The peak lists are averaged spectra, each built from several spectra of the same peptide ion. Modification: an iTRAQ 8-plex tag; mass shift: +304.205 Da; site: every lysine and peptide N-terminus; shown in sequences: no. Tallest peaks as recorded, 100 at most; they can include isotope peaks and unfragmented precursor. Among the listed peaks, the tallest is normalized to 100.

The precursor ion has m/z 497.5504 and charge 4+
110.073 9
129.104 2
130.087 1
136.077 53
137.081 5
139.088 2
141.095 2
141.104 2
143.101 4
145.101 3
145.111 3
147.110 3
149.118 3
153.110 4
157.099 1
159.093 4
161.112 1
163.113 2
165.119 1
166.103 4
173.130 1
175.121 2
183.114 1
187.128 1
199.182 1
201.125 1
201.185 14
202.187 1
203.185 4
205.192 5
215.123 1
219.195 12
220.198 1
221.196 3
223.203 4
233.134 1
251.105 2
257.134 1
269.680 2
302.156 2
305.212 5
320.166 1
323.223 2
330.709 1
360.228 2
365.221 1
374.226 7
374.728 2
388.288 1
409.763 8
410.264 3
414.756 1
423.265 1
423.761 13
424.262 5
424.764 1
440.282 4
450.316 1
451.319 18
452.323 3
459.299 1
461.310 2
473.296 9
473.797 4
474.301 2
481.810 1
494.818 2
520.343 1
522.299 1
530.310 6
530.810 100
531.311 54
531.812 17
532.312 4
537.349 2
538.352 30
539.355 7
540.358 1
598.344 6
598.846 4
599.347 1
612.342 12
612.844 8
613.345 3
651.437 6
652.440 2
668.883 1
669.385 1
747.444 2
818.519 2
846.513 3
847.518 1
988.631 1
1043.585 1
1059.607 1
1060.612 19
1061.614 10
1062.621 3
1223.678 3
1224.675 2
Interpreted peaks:
- 451.319: y1
- 538.352: y2
- 269.680: y2++
- 651.437: y3
- 461.310: b1
- 330.709: b3++
- 747.444: b4
- 374.226: b4++
- 846.513: b5
- 423.761: b5++
- 473.296: b6++
- 1060.612: b7
- 530.810: b7++
- 1223.678: b8
- 612.342: b8++
- 668.883: b9++
- 520.343: y2-H2O
- 365.221: b4-H2O++
- 414.756: b5-H2O++
- 1043.585: b7-NH3
- 522.299: b7-NH3++
- 818.519: a5
- 173.130: int. IS-CO
- 183.114: int. IS-H2O
- 201.125: int. IS
- 136.077: Imm-Y
- 305.212: cleaved tag
- 137.081: Imm-Y iso1
- 374.728: b4++ iso1
- 424.262: b5++ iso1
- 424.764: b5++ iso2
- 452.323: y1 iso1
- 473.797: b6++ iso1
- 474.301: b6++ iso2
- 531.311: b7++ iso1
- 531.812: b7++ iso2
- 532.312: b7++ iso3
- 539.355: y2 iso1
- 540.358: y2 iso2
- 612.844: b8++ iso1
- 613.345: b8++ iso2
- 652.440: y3 iso1
- 669.385: b9++ iso1
- 847.518: b5 iso1
- 1061.614: b7 iso1
- 1062.621: b7 iso2
- 1224.675: b8 iso1
Interpretation: RAQSVVDYLISK (near certain, 99%)
Mods: only the fixed ones; Calculated monoisotopic mass: 1986.1723 Da; Share of listed intensity explained: 73%; Species: Escherichia coli; Residues whose order the peaks leave open: A2-Q3

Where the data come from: The sample analysed here came from Escherichia coli. Ion dissociation was performed by HCD.